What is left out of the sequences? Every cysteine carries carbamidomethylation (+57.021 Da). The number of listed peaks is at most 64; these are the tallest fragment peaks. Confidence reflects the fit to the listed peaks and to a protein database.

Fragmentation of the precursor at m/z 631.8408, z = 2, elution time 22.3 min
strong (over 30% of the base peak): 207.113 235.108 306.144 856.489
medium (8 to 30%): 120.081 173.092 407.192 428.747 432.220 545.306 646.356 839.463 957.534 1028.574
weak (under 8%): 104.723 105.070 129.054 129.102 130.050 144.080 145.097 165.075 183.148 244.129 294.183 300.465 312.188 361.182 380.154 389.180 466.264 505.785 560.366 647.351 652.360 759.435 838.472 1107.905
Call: SFATPLTLGNNK [very strong]
Modifications: none
Molecular formula: C56H91N15O18
Calculated monoisotopic mass: 1261.6667 Da
Backbone bonds with an ion: 7 of 11
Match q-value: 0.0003
Neutral mass: 1261.667 Da
Assigned peaks:
- immonium F, 120.08
- y1-H2O, 129.10
- int AT-CO, 145.10
- int AT, 173.09
- a2, 207.11
- b2, 235.11
- y2-NH3, 244.13
- b3, 306.14
- b4-H2O, 389.18
- b4, 407.19
- y8++, 428.75
- y4, 432.22
- y10-H2O++, 505.79
- y5, 545.31
- y6, 646.36
- y7, 759.44
- y8-H2O, 838.47
- y8-NH3, 839.46
- y8, 856.49
- y9, 957.53
- y10, 1028.57

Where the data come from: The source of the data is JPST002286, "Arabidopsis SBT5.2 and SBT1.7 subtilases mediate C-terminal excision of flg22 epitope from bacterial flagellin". Conditions of this sample: organism: Arabidopsis thaliana; strain: Columbia; material: native 2D gel piece of submerged culture medium; genotype: wild type; medium: B5 liquid medium with 1% sucrose; extract: in-gel Lys-C/trypsin digest. The peptides result from digestion with trypsin. For these measurements the instrument was Q Exactive and fragmentation was done by HCD.